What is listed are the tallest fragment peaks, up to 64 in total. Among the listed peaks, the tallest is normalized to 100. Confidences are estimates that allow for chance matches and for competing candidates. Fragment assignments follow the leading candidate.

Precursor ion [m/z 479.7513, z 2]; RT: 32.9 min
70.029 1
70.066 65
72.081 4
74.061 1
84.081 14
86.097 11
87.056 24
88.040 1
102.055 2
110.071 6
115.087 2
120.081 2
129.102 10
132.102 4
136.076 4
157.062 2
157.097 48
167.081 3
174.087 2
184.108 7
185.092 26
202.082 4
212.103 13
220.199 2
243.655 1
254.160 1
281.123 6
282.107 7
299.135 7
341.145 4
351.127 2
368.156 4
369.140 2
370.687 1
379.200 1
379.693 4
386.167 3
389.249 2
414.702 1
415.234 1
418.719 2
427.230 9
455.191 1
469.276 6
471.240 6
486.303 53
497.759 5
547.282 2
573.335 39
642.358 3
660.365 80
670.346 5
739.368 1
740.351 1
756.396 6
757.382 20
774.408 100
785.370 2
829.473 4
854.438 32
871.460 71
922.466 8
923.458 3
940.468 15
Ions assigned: y7 at 774.41 | y6 at 660.37 | y8 at 871.46 | imm(P) at 70.07 | y4 at 486.30 | a2 at 157.10 | y5 at 573.34 | y8-NH3 at 854.44 | b2 at 185.09 | imm(N) at 87.06 | y7-NH3 at 757.38 | internal PN at 212.10 | imm(L/I) at 86.10 | y8-H2O++ at 427.23 | b3 at 299.14 | internal PN-CO at 184.11 | b3-NH3 at 282.11 | b3-H2O at 281.12 | prec-NH3++ at 471.24 | y4-NH3 at 469.28 | y7-H2O at 756.40 | y1 at 132.10 | internal NS at 202.08 | b4-H2O at 368.16 | b2-H2O at 167.08 | b4 at 386.17 | y6-H2O at 642.36 | y3 at 389.25 | internal NS-CO at 174.09 | b4-NH3 at 369.14 | b5-H2O at 455.19 | y4++ at 243.66 | imm(T) at 74.06 | internal PR at 254.16
Sequences that fit:
1. SPNSSPRTL | confident, 99%
Mods: none
Elemental formula: C39H67N13O15
Precursor error: +0.1 ppm
Intensity explained: 85%
Cleavages seen: 7 of 8
Observed mass: 957.488 Da

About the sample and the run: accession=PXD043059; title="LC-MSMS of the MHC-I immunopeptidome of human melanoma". This one is from Homo sapiens. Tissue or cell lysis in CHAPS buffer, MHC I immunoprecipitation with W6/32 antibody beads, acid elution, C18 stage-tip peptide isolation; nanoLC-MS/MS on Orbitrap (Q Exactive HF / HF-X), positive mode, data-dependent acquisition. Experimental condition: extract: MHC class I immunoprecipitated peptides. A protease was not used on the sample before the peptides were measured.